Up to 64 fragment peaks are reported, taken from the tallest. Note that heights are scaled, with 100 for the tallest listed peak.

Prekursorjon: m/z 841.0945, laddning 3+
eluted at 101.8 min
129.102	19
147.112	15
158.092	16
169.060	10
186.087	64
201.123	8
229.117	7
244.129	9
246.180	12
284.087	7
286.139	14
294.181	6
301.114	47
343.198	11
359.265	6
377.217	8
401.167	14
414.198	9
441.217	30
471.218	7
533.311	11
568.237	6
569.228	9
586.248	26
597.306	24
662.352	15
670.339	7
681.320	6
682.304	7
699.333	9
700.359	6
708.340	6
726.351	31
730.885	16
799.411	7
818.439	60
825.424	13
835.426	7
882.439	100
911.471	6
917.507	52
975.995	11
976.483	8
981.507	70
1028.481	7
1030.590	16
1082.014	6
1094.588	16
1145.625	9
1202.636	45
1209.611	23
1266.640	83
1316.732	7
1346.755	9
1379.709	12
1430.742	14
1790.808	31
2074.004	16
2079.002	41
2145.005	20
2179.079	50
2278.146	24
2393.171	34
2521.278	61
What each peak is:
129.102,y1-H2O+
147.112,y1+
244.129,b2+
246.180,y2+
343.198,b3+
359.265,y3+
730.885,y13++
835.426,parent-NH3+++
911.471,y16++
975.995,y17++
1082.014,b19++
1790.808,b15+
2145.005,b19-H2O+
2179.079,y19+
2278.146,y20+
2393.171,y21+
2521.278,parent+
Peptide matches:
- KDVVEEVFDDRDEVDLSTALVK - almost certain
PTMs: none
Formula: C109H177N27O41
Calculated monoisotopic mass: 2520.2595 Da
Precursor error: +0.8 ppm
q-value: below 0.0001
Observed mass: 2520.262 Da
Probably co-isolated: NADLGDIVGVEGVM(+15.99)FK, 2+, precursor 840.42. Ions: b2+ 186.087, y2+ 294.181, b3+ 301.114, b4+ 414.198, y3+ 441.217, b5+ 471.218, b6+ 586.248, y5+ 597.306, b7+ 699.333, y6+ 726.351, y8+ 882.439, y9+ 981.507, y10+ 1094.588, y11+ 1209.611, y12+ 1266.640

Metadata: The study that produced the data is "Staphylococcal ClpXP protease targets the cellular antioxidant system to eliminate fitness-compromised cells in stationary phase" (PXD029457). The sample originates from Staphylococcus aureus. The digesting enzyme was trypsin. Run on Orbitrap Fusion Lumos.